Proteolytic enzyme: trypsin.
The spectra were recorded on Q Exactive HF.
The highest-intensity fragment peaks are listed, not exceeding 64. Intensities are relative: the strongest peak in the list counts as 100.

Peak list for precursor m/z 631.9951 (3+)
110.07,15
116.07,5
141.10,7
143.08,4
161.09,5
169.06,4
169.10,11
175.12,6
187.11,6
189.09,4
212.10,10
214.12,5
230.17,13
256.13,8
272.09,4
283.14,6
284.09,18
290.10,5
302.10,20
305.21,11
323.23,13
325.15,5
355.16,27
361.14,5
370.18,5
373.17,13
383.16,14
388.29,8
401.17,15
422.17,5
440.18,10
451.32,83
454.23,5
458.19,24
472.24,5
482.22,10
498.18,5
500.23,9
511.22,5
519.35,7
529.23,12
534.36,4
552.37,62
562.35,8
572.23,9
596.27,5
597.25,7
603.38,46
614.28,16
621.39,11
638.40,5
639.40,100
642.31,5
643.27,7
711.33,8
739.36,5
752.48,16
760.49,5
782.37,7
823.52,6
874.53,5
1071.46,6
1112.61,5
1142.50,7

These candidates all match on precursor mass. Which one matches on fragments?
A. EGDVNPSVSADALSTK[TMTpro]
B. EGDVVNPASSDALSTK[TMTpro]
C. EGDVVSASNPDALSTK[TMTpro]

Option: B; peptide: EGDVVNPASSDALSTK[TMTpro]. b and y ions matched in the spectrum: 9 for A, 14 for B and 10 for C.

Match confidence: secure, 99%
Assigned peaks:
y1: 451.32
y2: 552.37
y3: 639.40
y4: 752.48
y5: 823.52
y8: 1112.61
b3: 302.10
b4: 401.17
b5: 500.23
b6: 614.28
b7: 711.33
b8: 782.37
b11: 1071.46
b12: 1142.50
y2-H2O: 534.36
y3-H2O: 621.39
b2-H2O: 169.06
b3-H2O: 284.09
b4-H2O: 383.16
b5-H2O: 482.22
b6-H2O: 596.27
b6-NH3: 597.25
a4: 373.17
a5: 472.24
int(PA-CO): 141.10
int(ST-CO): 161.09
int(PA): 169.10
int(ST): 189.09
int(NP): 212.10
int(VN): 214.12
int(PAS): 256.13
int(SSD-H2O): 272.09
int(NPA): 283.14
int(SSD): 290.10
int(ASSD): 361.14
int(PASSD): 458.19
int(PASSDA): 529.23
tag ion: 305.21